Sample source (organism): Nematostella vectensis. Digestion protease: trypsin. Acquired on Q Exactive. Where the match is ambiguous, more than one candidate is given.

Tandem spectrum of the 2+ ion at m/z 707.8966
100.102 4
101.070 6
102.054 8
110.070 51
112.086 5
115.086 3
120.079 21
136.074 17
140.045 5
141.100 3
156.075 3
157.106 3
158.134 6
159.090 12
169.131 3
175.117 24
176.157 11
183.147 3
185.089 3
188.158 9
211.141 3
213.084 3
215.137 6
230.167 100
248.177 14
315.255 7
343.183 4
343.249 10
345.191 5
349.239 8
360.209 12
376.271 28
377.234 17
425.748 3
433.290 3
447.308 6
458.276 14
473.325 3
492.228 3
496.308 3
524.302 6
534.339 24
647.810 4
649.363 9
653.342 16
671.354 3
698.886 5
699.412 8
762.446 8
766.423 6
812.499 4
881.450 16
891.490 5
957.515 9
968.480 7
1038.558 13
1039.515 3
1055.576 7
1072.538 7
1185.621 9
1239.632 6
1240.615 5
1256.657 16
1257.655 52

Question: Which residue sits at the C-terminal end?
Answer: Lysine, written K.

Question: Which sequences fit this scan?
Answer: (+229.16)-FFEIDSAK(+229.16)
Estimated probability: 99%
Runners-up: n/a

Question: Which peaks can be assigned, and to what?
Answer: 102.05 is imm. E | 120.08 is imm. F | 230.17 is whole tag | 349.24 is a1 | 376.27 is y1 | 377.23 is b1 | 447.31 is y2 | 496.31 is a2 | 524.30 is b2 | 534.34 is y3 | 649.36 is y4 | 653.34 is b3 | 698.89 is precursor-H2O^2 | 762.45 is y5 | 766.42 is b4 | 881.45 is b5 | 891.49 is y6 | 968.48 is b6 | 1038.56 is y7 | 1039.52 is b7

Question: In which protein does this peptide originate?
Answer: Uncharacterized protein (NEMVEDRAFT_v1g222660, A7T5M4), residues 249 to 256 (not unique: other genes encoding it, 1).

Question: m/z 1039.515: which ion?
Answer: Peak m/z 1039.515 -> b7: the first 7 residues (FFEIDSA), charge 1+.